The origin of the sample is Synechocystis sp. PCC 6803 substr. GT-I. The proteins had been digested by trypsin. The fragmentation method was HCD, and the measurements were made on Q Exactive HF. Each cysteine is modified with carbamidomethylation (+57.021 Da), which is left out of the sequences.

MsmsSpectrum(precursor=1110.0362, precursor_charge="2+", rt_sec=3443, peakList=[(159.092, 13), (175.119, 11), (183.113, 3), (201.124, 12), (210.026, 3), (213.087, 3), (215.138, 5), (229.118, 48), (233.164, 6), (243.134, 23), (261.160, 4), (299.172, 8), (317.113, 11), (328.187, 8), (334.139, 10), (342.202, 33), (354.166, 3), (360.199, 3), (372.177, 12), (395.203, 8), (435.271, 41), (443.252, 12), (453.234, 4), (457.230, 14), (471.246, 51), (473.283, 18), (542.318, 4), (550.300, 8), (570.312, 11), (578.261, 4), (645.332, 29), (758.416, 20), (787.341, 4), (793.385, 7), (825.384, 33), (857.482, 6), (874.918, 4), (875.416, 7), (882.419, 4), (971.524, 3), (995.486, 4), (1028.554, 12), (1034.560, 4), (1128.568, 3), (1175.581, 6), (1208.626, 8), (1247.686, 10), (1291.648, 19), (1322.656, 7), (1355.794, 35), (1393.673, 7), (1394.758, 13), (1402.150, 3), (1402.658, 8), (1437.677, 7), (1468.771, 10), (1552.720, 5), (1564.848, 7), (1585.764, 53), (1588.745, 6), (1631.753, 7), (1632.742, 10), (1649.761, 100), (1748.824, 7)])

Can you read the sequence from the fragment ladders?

The precursor at m/z 1110.0362 with charge 2+ has a neutral mass of 2218.058 Da.

y-ion series, C-terminus onward, starting at 19.018 (water plus a proton):
y1 175.119: +156.101 = R
y3 360.199: +185.080 = a gap consistent with A + N, or G + Q
y4 473.283: +113.084 = L/I
y6 645.332: +172.049 = a gap consistent with D + G
y7 758.416: +113.084 = L/I
y8 857.482: +99.066 = V
y9 971.524: +114.042 = N
y10 1028.554: +57.030 = G
y11 1175.581: +147.027 = M(+15.99)
y12 1322.656: +147.075 = F
y13 1437.677: +115.021 = D
y14 1552.720: +115.043 = D
y15 1649.761: +97.041 = P
y16 1748.824: +99.063 = V
Last y ion to MH+: 470.24 = a gap, not read here

b-ion ladder, read starting at the N-terminus, from a single proton (1.007):
b2 229.118: +228.111 = a gap consistent with D + L/I, or E + V, or M + P
b3 342.202: +113.084 = L/I
b4 471.246: +129.044 = E
b5 570.312: +99.066 = V
b(n) 1631.753: +1061.441 = a gap, not read here

Joining the ladders at b 1631.753 and y 645.332: 57.01 = G
Joining the ladders at b 1631.753 and y 473.283: 115.04 = D

Combined: (228.111 Da)LEVPDDFM[Oxidation]GNVLGDL(185.080 Da)R. These steps give only the mass of each gap. L = Leu or Ile.

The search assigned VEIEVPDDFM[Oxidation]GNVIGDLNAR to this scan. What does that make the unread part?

- VE: calculated 228.111, observed 228.111
- NA: calculated 185.080, observed 185.080
The whole peptide comes to 2218.058 Da, against 2218.058 measured.

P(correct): 99%
What each peak is:
175.119 → y1 +R
360.199 → y3 +NA
473.283 → y4 +L
645.332 → y6 +GD
758.416 → y7 +I
857.482 → y8 +V
971.524 → y9 +N
1028.554 → y10 +G
1175.581 → y11 +M[Oxidation]
1322.656 → y12 +F
1437.677 → y13 +D
1552.720 → y14 +D
1649.761 → y15 +P
825.384 → y15²⁺
1748.824 → y16 +V
874.918 → y16²⁺
229.118 → b2 +VE
342.202 → b3 +I
471.246 → b4 +E
570.312 → b5 +V
1631.753 → b15
1585.764 → y15-CH4SO
1632.742 → y15-NH3
793.385 → y15-CH4SO²⁺
453.234 → b4-H2O
201.124 → a2
443.252 → a4
542.318 → a5
213.087 → int PD
215.138 → int EI-CO
243.134 → int EI
299.172 → int LNA
354.166 → int EIE-H2O
372.177 → int EIE
875.416 → y16²⁺ 13C